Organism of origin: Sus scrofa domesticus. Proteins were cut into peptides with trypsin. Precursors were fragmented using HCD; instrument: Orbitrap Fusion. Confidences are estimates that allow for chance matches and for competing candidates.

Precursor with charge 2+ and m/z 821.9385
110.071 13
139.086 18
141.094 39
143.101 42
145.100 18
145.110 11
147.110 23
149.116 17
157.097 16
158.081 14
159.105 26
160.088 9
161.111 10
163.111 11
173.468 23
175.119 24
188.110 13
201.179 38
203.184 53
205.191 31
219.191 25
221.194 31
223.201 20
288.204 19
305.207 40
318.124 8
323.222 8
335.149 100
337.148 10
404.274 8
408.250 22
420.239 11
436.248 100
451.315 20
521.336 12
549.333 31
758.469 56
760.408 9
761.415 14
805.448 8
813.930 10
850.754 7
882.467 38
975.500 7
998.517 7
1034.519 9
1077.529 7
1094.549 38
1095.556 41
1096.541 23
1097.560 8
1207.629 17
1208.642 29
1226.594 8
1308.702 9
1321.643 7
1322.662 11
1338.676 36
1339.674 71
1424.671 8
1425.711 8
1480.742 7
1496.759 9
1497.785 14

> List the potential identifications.
(itraq8)-MLPDK(itraq8)DC(cam)R - good, 95%

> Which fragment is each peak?
b1 at 436.248, y2 at 335.149, LPDK(itraq8) internal at 758.469, y6 iso1 at 1095.556, y6 at 1094.549, y4 at 882.467, b2 at 549.333, y1 at 175.119, a1 at 408.250, y7 at 1207.629, b4 at 761.415, a2 at 521.336, PDK(itraq8)D internal at 760.408, y2-NH3 at 318.124, y6-NH3 at 1077.529

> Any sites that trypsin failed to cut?
No cut occurred after K5, so the count is 1.

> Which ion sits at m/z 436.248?
At m/z 436.248: b1, corresponding to the first residue (M), charge 1+.

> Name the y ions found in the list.
y1, y2, y4, y6 and y7.

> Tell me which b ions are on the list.
b1, b2 and b4.